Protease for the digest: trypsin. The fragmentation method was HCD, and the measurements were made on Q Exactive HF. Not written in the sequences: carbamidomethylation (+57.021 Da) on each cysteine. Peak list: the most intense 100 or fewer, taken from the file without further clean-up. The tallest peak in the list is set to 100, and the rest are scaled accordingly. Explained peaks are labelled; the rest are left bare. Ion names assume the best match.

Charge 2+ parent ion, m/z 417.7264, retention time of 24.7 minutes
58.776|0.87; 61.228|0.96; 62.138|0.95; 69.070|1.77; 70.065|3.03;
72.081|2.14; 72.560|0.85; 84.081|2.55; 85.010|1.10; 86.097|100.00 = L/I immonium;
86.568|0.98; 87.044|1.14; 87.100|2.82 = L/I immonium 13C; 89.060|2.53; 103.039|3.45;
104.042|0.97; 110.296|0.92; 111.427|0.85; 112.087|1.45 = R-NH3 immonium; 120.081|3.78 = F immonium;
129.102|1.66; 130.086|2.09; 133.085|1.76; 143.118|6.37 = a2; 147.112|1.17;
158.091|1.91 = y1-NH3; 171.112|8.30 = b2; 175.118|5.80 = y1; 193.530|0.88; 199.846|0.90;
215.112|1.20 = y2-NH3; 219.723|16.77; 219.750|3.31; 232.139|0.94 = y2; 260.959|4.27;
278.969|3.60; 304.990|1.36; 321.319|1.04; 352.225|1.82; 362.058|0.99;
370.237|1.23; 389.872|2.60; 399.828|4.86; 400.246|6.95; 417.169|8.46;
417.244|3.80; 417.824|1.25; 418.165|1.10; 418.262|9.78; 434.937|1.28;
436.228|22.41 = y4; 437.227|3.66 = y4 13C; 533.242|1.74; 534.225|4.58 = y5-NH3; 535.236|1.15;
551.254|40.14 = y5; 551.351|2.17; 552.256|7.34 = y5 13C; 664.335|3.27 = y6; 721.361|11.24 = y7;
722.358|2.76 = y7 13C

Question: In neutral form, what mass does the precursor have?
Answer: The value is 833.438 Da, the product of (m/z − 1.00728) and 2.

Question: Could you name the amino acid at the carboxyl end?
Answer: Residue: arginine (R).

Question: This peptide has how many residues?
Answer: 8 amino acid residues.

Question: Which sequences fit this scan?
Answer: LGIN[Deamidated]GFGR (prob. 99%)

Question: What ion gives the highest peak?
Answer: At m/z 86.097 the ion is L/I immonium, which denotes the immonium ion of leucine or isoleucine.

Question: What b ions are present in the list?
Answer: b2.

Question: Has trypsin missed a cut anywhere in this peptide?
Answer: None present.

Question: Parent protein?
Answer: Glyceraldehyde-3-phosphate dehydrogenase (PF3D7_1462800, Q8IKK7), residues 6 to 13.